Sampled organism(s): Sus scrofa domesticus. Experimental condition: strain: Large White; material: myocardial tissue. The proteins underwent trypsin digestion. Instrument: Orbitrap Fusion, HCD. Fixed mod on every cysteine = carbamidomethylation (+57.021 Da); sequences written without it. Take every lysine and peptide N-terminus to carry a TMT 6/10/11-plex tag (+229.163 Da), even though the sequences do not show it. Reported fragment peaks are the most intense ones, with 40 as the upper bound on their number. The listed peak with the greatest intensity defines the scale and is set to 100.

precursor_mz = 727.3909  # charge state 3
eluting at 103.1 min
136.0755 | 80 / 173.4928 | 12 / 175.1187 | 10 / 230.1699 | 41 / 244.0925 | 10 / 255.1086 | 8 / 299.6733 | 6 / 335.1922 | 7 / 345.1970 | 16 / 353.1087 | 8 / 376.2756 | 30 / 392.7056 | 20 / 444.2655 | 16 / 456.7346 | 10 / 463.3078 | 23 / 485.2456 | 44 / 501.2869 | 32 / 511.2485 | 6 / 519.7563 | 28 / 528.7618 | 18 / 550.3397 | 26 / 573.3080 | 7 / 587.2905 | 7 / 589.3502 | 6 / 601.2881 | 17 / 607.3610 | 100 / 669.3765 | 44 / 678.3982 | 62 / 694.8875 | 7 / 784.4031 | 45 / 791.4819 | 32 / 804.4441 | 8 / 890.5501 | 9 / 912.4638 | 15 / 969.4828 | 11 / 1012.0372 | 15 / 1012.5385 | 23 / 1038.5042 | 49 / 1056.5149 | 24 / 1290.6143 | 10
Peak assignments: 607.3610 (y4), 136.0755 (imm. Y), 678.3982 (y5), 1038.5042 (b9-H2O), 784.4031 (b6), 669.3765 (b5), 230.1699 (whole tag), 501.2869 (b3), 791.4819 (y6), 376.2756 (y1), 550.3397 (y3), 1056.5149 (b9), 463.3078 (y2), 444.2655 (b2), 345.1970 (b1), 912.4638 (b7), 969.4828 (b8), 244.0925 (DQ internal), 1290.6143 (b11), 890.5501 (y7), 589.3502 (y4-H2O)
Best candidate: DVGPADQGSYAVIAGSSK [99%]
PTMs: only the fixed ones; Molecular formula: C89[13C]8H156N22[15N]2O32; Precursor error: -0.8 ppm; Matched intensity: 72%; Bonds covered: 15 of 17; Observed mass: 2179.151 Da; Residues whose order the peaks leave open: P4-A5, Y10-A11